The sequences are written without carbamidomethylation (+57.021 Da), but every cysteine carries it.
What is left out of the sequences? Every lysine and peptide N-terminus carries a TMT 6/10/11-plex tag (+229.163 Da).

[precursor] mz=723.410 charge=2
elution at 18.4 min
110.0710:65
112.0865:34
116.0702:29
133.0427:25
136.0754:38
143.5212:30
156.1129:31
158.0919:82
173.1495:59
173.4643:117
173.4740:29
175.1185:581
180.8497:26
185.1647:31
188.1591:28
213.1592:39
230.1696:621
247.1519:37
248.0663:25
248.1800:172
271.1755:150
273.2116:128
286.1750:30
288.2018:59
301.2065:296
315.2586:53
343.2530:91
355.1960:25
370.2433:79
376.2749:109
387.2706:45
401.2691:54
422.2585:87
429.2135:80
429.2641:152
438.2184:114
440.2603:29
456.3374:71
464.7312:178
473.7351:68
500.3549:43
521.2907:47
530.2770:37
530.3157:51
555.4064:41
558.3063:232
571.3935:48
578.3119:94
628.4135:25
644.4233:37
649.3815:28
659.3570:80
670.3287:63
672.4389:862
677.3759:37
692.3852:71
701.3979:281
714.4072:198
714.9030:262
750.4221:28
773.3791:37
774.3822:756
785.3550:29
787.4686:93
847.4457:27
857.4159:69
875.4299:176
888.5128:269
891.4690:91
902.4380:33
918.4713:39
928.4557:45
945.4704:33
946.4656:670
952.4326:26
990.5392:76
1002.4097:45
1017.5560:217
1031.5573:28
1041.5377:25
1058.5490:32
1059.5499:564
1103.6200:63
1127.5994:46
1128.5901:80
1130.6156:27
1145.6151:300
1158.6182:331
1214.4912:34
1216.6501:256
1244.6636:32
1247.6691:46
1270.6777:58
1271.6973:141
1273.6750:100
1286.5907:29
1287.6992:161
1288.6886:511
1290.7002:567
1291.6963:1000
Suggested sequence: AQETDTALVLR (prob. 99%)
Chemical formula: C59[13C]4H109N16[15N]O21; Theoretical neutral mass: 1444.8088 Da; Intensity explained: 59%; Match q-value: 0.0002; Species: Chaetomium thermophilum; Precursor neutral mass: 1444.805 Da
Fragment assignments: y1 175.1185, y2 288.2018, y3 387.2706, y4 500.3549, y5 571.3935, y6 672.4389, y7 787.4686, y8 888.5128, y9 1017.5560, y10 1145.6151, b1 301.2065, b2 429.2641, b3 558.3063, b4 659.3570, b5 774.3822, b6 875.4299, b7 946.4656, b8 1059.5499, b9 1158.6182, b10 1271.6973, y1-NH3 158.0919, y2-NH3 271.1755, y3-NH3 370.2433, y10-H2O 1127.5994, y10-NH3 1128.5901, b6-H2O 857.4159, b7-H2O 928.4557, b8-H2O 1041.5377, a1 273.2116, a2 401.2691, a3 530.3157, a7 918.4713, a8 1031.5573, a9 1130.6156, parent-H2O++ 714.4072, parent-NH3++ 714.9030, int. LV-CO 185.1647, int. LV 213.1592, int. TAL 286.1750, imm(R-NH3) 112.0865, cleaved tag 230.1696

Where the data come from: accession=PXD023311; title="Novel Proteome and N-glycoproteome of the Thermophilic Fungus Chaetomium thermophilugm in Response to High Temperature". The sample material stems from Thermochaetoides thermophila. Sample details: strain: CGMCC 3.17990; material: mycelium; medium: CCM medium; time: 3 days growth; temperature: 30, 50 and 55 °C mixed in one TMT set; fraction: 10. Digest: trypsin. Run on Q Exactive Plus, fragmented with HCD.